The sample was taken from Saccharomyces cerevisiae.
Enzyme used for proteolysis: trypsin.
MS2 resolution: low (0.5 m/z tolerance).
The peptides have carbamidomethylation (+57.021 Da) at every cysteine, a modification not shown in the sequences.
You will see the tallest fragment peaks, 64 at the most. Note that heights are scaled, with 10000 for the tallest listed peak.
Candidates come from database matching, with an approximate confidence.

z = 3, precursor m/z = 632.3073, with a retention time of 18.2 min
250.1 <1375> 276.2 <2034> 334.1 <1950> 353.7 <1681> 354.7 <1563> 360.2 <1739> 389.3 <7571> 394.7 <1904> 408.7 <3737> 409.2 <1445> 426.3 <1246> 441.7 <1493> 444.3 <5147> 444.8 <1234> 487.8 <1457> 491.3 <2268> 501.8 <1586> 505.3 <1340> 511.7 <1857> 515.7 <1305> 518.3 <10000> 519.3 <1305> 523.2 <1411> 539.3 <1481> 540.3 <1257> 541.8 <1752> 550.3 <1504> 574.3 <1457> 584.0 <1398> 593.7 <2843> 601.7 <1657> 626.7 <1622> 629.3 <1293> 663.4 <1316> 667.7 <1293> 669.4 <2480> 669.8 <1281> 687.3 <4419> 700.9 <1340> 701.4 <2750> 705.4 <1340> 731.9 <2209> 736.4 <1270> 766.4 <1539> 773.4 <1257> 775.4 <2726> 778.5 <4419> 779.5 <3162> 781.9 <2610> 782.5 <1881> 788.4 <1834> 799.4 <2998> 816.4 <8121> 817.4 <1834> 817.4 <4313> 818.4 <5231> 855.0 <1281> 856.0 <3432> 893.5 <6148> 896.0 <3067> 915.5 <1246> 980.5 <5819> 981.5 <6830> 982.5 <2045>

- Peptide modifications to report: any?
  Yes - oxidation on M3.

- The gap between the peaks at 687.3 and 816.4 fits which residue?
  Measured gap 129.1 versus residue mass 129.0: a match to glutamate (E).

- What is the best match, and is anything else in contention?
  * DAM[Oxidation]KPQEVSDFLELEK | confident, 99%

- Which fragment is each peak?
  * 276.2 = y2
* 334.1 = b3
* 389.3 = y3
* 408.7 = b7^2+
* 444.3 = b4-H2O
* 501.8 = b9^2+
* 518.3 = y4
* 519.3 = y4 isotope
* 550.3 = b10-H2O^2+
* 626.7 = precursor-H2O^3+
* 687.3 = b6
* 778.5 = y6
* 788.4 = a7
* 799.4 = b7-NH3
* 816.4 = b7
* 817.4 = b7 isotope
* 855.0 = y14^2+
* 893.5 = y7
* 915.5 = b8
* 980.5 = y8

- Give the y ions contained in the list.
  y2, y3, y4, y6, y7, y8 and y14.

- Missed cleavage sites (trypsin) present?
  None present.

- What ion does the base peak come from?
  m/z 518.3 represents y4, namely the last 4 residues (ELEK), charge 1+.